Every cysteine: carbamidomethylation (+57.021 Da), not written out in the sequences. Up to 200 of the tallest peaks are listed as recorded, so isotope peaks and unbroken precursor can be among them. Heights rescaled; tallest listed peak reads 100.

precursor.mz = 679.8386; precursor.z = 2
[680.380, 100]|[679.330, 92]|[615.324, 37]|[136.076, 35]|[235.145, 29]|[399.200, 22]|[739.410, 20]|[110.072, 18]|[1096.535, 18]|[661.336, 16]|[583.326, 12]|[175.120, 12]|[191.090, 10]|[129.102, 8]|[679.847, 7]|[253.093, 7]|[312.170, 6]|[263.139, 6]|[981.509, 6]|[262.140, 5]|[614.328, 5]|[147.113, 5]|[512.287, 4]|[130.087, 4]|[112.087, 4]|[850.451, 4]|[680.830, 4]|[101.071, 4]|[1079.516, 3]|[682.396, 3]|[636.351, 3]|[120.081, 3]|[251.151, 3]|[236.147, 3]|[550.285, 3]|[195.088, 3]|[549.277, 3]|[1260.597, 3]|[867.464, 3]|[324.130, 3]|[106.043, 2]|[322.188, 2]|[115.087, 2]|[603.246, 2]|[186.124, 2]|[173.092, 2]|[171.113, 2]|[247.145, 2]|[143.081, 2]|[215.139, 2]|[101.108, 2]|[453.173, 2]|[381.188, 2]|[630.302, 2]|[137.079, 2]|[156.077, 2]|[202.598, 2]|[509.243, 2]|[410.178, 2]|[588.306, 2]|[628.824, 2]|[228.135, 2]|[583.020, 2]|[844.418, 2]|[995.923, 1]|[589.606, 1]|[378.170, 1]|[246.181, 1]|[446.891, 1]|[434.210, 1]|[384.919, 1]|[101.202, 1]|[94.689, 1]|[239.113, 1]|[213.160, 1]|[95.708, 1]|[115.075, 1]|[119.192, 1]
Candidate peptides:
  VYN(deam)NQGVAIHDK [secure]
Modifications: deamidation on N3
Error: +0.0 ppm
Explained intensity: 40%
Precursor neutral mass: 1357.663 Da
Interpreted peaks:
  101.07 imm. Q
  101.11 imm. K
  110.07 imm. H
  129.10 y1-H2O
  130.09 y1-NH3
  136.08 imm. Y
  137.08 imm. Y 13C
  147.11 y1
  171.11 internal VA
  228.14 internal GVA
  235.15 a2
  236.15 a2 13C
  251.15 internal IH
  253.09 internal HD
  262.14 y2
  263.14 b2
  322.19 internal AIH
  378.17 b3
  381.19 y3-H2O
  399.20 y3
  512.29 y4
  549.28 b10^2
  583.33 y5
  603.25 b5-NH3
  630.30 y11^2
  682.40 y6
  739.41 y7
  850.45 y8-NH3
  867.46 y8
  981.51 y9
  1079.52 b10-H2O
  1096.54 y10

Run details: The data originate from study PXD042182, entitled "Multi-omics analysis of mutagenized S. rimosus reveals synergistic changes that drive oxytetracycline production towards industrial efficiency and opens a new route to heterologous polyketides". Species of origin: Streptomyces rimosus subsp. rimosus. Digested with trypsin. MS/MS acquired on Q Exactive HF. Fragments with a clear isotope pattern were recalculated as singly charged ions.